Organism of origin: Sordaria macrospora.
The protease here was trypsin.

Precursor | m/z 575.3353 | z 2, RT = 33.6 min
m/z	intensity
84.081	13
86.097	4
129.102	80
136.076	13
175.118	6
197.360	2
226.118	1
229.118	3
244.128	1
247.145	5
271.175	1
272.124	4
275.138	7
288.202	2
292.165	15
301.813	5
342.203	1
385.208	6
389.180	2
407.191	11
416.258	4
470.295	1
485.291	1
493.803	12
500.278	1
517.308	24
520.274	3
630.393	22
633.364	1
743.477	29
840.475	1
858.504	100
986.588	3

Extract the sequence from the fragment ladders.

The neutral mass calculated from the precursor m/z 575.3353 and charge 2+ is 1148.656 Da.

y series read C-terminus first; origin at water plus a proton (19.018):
y1 175.118: +156.100 = R
y2 288.202: +113.084 = L/I
y3 416.258: +128.056 = Q
y4 517.308: +101.050 = T
y5 630.393: +113.085 = L/I
y6 743.477: +113.084 = L/I
y7 858.504: +115.027 = D
y8 986.588: +128.084 = K
MH+ - last y ion: 163.08 = Y

From a start of one proton (1.007), the b ions read from the N-terminal end:
b2 292.165: +291.158 = possibly K + Y (order not shown)
b3 407.191: +115.026 = D
b4 520.274: +113.083 = L/I
b5 633.364: +113.090 = L/I

The peptide comes out as YKDLITQLR, calculated mass 1148.655 Da. The ladders do not distinguish L from I.

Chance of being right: 0.99
Annotation:
* 858.504 = y7+
* 743.477 = y6+
* 517.308 = y4+
* 630.393 = y5+
* 292.165 = b2+
* 136.076 = immonium Y
* 84.081 = immonium K-NH3
* 493.803 = y8++
* 407.191 = b3+
* 275.138 = b2-NH3+
* 175.118 = y1+
* 86.097 = immonium L/I
* 416.258 = y3+
* 520.274 = b4+
* 986.588 = y8+
* 229.118 = DL internal
* 389.180 = b3-H2O+
* 288.202 = y2+
* 271.175 = y2-NH3+
* 244.128 = KD internal
* 500.278 = y4-NH3+
* 633.364 = b5+
* 342.203 = DLI internal
* 470.295 = KDLI internal
* 485.291 = y8-NH3++